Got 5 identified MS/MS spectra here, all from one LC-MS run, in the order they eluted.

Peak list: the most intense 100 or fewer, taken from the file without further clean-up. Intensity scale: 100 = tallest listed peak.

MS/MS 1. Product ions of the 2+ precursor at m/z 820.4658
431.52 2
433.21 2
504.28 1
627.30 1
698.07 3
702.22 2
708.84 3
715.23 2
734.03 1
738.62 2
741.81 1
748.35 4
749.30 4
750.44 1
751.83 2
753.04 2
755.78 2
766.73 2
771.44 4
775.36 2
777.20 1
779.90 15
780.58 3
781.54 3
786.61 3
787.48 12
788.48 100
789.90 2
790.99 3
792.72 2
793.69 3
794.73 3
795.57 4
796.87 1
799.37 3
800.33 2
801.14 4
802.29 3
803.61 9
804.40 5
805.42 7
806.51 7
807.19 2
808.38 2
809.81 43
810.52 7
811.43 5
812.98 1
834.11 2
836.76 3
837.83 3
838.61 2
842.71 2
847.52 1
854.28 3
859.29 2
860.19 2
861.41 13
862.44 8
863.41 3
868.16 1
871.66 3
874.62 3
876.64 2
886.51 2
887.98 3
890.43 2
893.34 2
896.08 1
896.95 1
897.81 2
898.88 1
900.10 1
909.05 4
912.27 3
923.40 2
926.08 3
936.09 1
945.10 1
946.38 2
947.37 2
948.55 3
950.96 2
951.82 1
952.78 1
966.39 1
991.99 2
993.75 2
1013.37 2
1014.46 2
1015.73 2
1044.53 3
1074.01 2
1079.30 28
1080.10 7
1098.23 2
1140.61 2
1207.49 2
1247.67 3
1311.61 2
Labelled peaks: y5+ at 795.57, b10-NH3+ at 1247.67
Sequence: (tmt)-VAGM(ox)LQSFQGK(tmt)
P(correct): 90%
Mods: a TMT 6/10/11-plex tag on the N-terminus, oxidation on M4 and a TMT 6/10/11-plex tag on K11
From protein: NADH-ubiquinone oxidoreductase 75 kDa subunit, mitochondrial (NDUFS1, P28331)
Order taken from the database: V1-Q6, S7-K11

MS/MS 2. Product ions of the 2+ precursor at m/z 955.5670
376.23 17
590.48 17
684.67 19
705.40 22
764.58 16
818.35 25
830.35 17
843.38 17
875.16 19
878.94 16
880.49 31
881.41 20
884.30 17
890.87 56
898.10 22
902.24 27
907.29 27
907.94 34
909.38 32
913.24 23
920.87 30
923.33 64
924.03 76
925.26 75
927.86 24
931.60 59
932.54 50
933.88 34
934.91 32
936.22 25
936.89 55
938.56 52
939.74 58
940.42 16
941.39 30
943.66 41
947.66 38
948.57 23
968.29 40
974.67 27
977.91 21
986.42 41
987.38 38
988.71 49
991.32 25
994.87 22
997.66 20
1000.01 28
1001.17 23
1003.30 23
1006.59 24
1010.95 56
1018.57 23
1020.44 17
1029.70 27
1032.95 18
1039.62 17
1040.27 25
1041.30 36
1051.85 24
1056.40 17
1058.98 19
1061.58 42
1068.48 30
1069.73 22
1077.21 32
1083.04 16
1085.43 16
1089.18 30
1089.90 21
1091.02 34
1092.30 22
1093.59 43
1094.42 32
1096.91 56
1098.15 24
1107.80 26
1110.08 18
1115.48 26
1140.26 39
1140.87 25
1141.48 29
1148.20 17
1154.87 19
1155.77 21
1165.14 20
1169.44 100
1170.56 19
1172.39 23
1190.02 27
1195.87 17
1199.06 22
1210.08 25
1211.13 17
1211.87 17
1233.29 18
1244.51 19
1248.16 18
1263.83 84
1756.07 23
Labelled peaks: y1+ at 376.23, y3+ at 590.48, b4+ at 705.40, y5+ at 818.35, y6+ at 931.60, y7+ at 1068.48
Sequence: (tmt)-VNVYHHLVETLK(tmt)
P(correct): 90%
Mods: a TMT 6/10/11-plex tag on the N-terminus and a TMT 6/10/11-plex tag on K12
From protein: Glutathione hydrolase 5 proenzyme (GGT5, P36269)
Order taken from the database: V1-Y4, V8-E9, T10-L11

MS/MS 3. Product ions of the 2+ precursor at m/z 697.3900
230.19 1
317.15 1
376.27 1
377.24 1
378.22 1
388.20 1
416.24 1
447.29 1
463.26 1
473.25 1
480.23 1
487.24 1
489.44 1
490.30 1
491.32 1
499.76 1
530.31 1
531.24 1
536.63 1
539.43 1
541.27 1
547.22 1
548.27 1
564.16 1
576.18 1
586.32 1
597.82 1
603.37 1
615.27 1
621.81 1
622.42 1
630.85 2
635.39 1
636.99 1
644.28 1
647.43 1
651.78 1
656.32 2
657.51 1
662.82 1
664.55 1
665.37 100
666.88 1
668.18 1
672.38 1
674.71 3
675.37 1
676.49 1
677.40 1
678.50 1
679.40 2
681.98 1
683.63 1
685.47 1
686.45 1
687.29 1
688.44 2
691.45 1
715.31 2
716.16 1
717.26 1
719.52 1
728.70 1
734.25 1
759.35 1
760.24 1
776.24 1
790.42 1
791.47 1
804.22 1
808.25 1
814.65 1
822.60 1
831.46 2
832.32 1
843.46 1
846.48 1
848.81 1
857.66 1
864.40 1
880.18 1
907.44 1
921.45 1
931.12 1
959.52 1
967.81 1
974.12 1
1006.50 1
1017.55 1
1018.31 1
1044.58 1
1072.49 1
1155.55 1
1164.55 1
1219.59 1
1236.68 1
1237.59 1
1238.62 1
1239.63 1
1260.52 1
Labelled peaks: y5+ at 679.40, parent-H2O++ at 688.44, b5+ at 715.31, b5+ isotope at 716.16
Sequence: (tmt)-SAVVEMLIM(ox)R
P(correct): 90%
Mods: a TMT 6/10/11-plex tag on the N-terminus and oxidation on M9
From protein: Scaffold protein ILK (ILK, Q13418)
Order taken from the database: S1-E5, M6-R10

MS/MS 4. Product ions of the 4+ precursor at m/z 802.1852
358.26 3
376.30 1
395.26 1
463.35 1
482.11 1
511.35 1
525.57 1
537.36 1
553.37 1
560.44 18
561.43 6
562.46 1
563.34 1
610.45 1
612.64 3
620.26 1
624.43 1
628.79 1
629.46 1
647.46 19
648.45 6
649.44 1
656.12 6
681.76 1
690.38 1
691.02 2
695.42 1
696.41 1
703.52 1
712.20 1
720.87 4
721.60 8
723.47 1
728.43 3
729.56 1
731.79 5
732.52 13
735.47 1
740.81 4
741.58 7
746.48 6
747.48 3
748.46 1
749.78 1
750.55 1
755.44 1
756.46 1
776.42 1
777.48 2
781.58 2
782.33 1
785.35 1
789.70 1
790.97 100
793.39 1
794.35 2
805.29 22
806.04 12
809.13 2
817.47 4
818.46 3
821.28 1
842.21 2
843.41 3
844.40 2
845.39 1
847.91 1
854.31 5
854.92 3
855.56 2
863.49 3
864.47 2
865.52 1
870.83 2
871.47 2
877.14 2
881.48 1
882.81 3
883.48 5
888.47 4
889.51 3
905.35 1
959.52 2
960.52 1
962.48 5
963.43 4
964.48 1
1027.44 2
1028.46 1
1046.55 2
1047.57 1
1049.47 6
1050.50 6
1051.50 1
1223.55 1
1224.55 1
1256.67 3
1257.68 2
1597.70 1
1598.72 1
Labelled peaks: y3+ at 560.44, y3+ isotope at 561.43, y4+ at 647.46, y4+ isotope at 648.45, y13++ at 720.87, y5+ at 746.48, y5+ isotope at 747.48, y15++ at 805.29, y6+ at 817.47, y6+ isotope at 818.46, b5+ at 843.41, b5+ isotope at 844.40, b15++ at 883.48, y7+ at 888.47, y7+ isotope at 889.51, y11+ at 1256.67, y11+ isotope at 1257.68
Sequence: (tmt)-QPSWDPSPVSSTVPAPSPLSAAAVSPSK(tmt)
P(correct): 99%
Mods: a TMT 6/10/11-plex tag on the N-terminus and a TMT 6/10/11-plex tag on K28
From protein: Reticulon-4 (RTN4, Q9NQC3)
Order taken from the database: Q1-D5, P6-V13, P14-A15, P16-S17, P18-A21, P26-K28

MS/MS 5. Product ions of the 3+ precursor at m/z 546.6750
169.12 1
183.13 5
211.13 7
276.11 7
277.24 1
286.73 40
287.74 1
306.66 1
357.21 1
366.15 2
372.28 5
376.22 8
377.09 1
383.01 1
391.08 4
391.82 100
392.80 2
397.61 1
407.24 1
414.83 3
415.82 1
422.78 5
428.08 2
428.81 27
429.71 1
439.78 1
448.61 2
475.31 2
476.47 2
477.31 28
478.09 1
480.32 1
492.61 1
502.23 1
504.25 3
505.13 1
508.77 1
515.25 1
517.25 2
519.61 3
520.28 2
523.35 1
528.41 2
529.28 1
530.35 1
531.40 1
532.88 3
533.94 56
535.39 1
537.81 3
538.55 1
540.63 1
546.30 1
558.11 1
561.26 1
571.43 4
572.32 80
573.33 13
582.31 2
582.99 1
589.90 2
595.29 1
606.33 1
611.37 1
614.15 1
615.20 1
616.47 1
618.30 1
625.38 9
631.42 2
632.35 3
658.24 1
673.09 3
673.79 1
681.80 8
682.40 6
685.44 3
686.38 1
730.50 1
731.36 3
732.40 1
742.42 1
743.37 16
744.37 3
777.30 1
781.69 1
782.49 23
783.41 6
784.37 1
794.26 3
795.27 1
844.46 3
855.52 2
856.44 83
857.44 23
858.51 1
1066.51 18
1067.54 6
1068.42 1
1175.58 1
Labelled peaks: y3++ at 286.73, b5++ at 372.28, y1+ at 376.22, y1+ isotope at 377.09, y5++ at 391.82, b6++ at 428.81, y2+ at 475.31, b7++ at 477.31, b8++ at 533.94, y3+ at 572.32, y3+ isotope at 573.33, y4+ at 685.44, y4+ isotope at 686.38, b5+ at 743.37, b5+ isotope at 744.37, y5+ at 782.49, y5+ isotope at 783.41, b6+ at 856.44, b6+ isotope at 857.44, b8+ at 1066.51, b8+ isotope at 1067.54
Sequence: (tmt)-DLGPMIPLPVK(tmt)
P(correct): 99%
Mods: a TMT 6/10/11-plex tag on the N-terminus and a TMT 6/10/11-plex tag on K11
From protein: Microtubule-associated protein 6 (MAP6, Q96JE9)
Order taken from the database: D1-M5

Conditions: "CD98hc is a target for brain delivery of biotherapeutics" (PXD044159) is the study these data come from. The biological source of the sample is Homo sapiens. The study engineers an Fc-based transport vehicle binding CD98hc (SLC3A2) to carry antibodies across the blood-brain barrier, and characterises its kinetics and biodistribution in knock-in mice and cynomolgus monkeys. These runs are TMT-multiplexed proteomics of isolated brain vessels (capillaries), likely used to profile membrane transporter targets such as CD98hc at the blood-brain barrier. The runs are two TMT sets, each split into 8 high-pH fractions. Proteins were subjected to digestion with trypsin. MS/MS on Orbitrap Fusion, fragmentation by CID. MS2 resolution: low (0.5 m/z tolerance).